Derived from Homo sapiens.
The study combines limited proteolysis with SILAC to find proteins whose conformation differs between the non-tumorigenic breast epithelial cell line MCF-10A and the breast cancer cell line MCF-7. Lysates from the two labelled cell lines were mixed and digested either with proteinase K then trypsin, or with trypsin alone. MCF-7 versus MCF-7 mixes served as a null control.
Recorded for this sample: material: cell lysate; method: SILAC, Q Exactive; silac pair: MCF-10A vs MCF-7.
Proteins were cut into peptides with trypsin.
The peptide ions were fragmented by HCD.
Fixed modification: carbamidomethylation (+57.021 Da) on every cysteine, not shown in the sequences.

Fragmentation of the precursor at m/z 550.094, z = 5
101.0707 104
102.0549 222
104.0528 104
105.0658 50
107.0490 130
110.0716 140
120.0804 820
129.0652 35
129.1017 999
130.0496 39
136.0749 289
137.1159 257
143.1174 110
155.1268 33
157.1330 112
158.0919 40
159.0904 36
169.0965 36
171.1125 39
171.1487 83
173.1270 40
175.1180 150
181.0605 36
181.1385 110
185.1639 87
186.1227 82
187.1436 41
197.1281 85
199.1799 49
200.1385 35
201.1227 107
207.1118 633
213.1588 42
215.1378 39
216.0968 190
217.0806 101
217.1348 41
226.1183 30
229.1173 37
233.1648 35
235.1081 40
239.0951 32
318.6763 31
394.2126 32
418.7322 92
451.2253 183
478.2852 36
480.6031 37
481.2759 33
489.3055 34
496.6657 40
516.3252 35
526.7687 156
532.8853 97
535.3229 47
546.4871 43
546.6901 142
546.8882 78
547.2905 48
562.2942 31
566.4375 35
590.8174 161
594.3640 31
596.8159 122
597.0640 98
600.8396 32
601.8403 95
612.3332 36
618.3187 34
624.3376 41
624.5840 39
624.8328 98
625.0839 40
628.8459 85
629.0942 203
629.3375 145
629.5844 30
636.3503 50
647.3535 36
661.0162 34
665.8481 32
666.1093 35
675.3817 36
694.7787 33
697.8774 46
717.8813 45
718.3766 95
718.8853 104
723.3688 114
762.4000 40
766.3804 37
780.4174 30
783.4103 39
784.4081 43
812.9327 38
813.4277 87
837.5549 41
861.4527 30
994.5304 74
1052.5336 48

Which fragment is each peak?
175.12 -> y1, 451.23 -> y3, 226.12 -> y3²⁺, 636.35 -> y5, 318.68 -> y5²⁺, 723.37 -> y6, 418.73 -> y7²⁺, 1052.53 -> y9, 526.77 -> y9²⁺, 590.82 -> y10²⁺, 394.21 -> y10³⁺, 647.35 -> y11²⁺, 697.88 -> y12²⁺, 762.40 -> y13²⁺, 812.93 -> y14²⁺, 618.32 -> y16³⁺, 661.02 -> y17³⁺, 235.11 -> b2, 562.29 -> b5, 766.38 -> b7, 612.33 -> b11²⁺, 158.09 -> y1-NH3, 718.38 -> b13-H2O²⁺, 207.11 -> a2, 546.49 -> p-H2O⁵⁺, 546.69 -> p-NH3⁵⁺, 101.07 -> imm(Q), 102.05 -> imm(E), 120.08 -> imm(F), 546.89 -> p-NH3⁵⁺ iso1

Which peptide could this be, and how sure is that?
SFKAQFGKDLTETLKSELSGKFER
Conf.: 99%

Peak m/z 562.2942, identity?
The peak at m/z 562.2942 belongs to b5, i.e. the first 5 residues (SFKAQ), charge 1+.

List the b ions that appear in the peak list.
b2, b5, b7 and b11.